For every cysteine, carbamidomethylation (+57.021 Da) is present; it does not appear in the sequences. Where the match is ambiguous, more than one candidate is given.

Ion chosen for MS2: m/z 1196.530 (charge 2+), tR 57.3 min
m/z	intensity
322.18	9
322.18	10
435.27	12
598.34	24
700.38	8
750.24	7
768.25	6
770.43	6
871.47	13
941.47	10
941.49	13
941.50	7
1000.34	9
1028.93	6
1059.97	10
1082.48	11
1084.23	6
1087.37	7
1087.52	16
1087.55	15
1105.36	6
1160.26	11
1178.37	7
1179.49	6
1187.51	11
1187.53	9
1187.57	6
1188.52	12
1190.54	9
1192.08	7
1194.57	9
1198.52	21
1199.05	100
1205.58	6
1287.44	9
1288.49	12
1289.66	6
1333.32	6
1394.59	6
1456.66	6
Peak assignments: 322.18 -> y2 +FR | 435.27 -> y3 +L | 598.34 -> y4 +Y | 770.43 -> y6 +AT | 871.47 -> y7 +T | 1087.55 -> y9 +DT | 768.25 -> b6 | 1105.36 -> b9 +SYS | 750.24 -> b6-18 | 1000.34 -> b8-18 | 1087.37 -> b9-18 | 1187.51 -> prec-18^2+
First choice: EFCTDDSYSSIDTTATYLFR, fairly high, 90%
PTMs: only the fixed ones; Chemical formula: C104H150N24O39S; Monoisotopic mass: 2391.0213 Da; Source protein: PA14 domain-containing protein (NEF87_001534, A0ABY6HP10); Taxon: Candidatus Lokiarchaeum; Precursor neutral mass: 2391.045 Da; Residues the ladder does not order: E1-D6, S7-S9, S10-I11, D12-T13, A15-T16, F19-R20

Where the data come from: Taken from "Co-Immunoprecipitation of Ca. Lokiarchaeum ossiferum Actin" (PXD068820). Sample: Candidatus Lokiarchaeum ossiferum. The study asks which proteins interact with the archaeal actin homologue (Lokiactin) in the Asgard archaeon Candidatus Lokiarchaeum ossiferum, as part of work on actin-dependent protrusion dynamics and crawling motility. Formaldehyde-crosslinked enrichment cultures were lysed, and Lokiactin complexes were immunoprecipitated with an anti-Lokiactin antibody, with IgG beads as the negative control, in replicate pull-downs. Conditions of this sample: material: formaldehyde-crosslinked cell lysate; treatment: anti-Lokiactin antibody pull-down; extract: immunoprecipitation, on-bead digest. Peptides were generated by digestion with trypsin. Which instrument? timsTOF HT.